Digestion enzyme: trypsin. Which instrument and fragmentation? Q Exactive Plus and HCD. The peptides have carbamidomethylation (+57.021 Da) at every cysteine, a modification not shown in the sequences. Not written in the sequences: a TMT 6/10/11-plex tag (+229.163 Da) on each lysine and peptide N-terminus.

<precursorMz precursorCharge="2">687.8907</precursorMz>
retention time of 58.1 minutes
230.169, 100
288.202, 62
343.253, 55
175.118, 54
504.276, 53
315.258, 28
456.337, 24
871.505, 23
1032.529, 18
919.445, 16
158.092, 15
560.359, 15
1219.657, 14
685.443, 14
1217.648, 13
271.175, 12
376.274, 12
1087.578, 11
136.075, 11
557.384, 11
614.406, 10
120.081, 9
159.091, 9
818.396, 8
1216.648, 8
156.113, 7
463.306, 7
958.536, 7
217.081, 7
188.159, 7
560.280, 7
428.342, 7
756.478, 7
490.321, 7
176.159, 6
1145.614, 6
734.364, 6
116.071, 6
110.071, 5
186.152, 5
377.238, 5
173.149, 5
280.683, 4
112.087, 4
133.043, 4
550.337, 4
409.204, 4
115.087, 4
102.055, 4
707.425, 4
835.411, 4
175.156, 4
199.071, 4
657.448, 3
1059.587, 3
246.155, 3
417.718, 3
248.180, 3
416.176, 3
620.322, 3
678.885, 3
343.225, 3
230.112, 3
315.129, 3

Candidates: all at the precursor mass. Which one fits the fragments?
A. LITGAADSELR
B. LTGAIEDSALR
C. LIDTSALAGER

Final answer: A, LITGAADSELR. A count of matched b and y ions gives 15 for A, 6 for B and 5 for C.

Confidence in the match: 99%
Assignments: y1+ = 175.118, y2+ = 288.202, y4+ = 504.276, y8+ = 818.396, y9+ = 919.445, y10+ = 1032.529, b1+ = 343.253, b2+ = 456.337, b3+ = 557.384, b4+ = 614.406, b5+ = 685.443, b6+ = 756.478, b7+ = 871.505, b8+ = 958.536, b9+ = 1087.578, y1-NH3+ = 158.092, y2-NH3+ = 271.175, a1+ = 315.258, a2+ = 428.342, a5+ = 657.448, a9+ = 1059.587, prec-H2O++ = 678.885, internal SE-H2O = 199.071, internal SE = 217.081, internal TGA = 230.112, internal GAAD = 315.129, Imm-E = 102.055, Imm-R-NH3 = 112.087, intact tag = 230.169